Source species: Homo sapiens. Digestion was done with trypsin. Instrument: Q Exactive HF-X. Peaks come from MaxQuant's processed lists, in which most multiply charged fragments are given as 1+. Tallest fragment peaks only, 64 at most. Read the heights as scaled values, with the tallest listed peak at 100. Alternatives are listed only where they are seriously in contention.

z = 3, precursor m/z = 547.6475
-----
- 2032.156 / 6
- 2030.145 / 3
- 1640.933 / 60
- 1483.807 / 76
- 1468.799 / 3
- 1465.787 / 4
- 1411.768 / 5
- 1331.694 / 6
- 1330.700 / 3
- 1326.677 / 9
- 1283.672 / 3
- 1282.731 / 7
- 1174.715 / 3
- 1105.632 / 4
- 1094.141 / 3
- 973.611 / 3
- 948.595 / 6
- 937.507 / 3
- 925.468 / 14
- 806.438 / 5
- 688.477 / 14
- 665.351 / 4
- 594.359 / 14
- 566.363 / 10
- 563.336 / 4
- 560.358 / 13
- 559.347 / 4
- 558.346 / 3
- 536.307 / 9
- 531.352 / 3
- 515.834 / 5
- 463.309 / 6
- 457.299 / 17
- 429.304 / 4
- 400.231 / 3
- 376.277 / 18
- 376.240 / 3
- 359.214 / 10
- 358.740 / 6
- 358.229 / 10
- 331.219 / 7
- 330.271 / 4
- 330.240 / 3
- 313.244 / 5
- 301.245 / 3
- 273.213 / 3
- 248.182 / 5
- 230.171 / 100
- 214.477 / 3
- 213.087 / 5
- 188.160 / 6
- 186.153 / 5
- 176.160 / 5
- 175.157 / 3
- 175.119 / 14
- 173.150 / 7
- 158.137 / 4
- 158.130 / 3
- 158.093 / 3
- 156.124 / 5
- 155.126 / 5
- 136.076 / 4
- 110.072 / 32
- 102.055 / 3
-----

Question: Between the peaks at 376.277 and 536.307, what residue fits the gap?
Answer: The difference is 160.030, which corresponds to cysteine (C) with carbamidomethylation, residue mass 160.031.

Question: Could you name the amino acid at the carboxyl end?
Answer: That is lysine (K).

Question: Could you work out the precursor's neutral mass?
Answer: 1639.921 Da, obtained as 3 × (m/z − 1.00728).

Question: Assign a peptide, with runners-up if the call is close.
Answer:
1. (tmt)-EK(tmt)PYEC(cam)K(tmt) [0.98]

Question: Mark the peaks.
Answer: 102.06 imm. E | 136.08 imm. Y | 230.17 whole tag | 331.22 a1 | 358.74 b2^2 | 359.21 b1 | 376.28 y1 | 536.31 y2 | 665.35 y3 | 688.48 a2 | 925.47 y5 | 1105.63 b5 | 1282.73 y6 | 1640.93 precursor

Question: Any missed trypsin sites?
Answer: None.

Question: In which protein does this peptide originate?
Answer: Zinc finger protein 121 (ZNF121, P58317), residues 141 to 147; number of other genes with the same peptide: 98.

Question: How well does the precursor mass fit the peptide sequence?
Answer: Theoretical m/z 547.6477; mass error -0.3 ppm.